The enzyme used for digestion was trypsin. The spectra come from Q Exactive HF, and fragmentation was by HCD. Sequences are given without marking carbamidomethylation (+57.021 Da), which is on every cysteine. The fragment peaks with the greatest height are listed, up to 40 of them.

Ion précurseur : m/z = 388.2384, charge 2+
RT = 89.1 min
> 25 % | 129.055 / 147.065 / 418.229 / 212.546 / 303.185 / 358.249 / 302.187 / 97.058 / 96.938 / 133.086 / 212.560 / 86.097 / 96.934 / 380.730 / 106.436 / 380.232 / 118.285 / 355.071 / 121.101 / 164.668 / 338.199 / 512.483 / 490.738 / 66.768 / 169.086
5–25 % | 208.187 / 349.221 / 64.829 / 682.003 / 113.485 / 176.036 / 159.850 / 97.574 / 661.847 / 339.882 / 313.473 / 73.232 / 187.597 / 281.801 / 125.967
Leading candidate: KKTEAAK (confidence 0.60) or something else (confidence 0.40)
Neutral mass: 774.462 Da
Peak annotations: 418.229: y4, 358.249: b3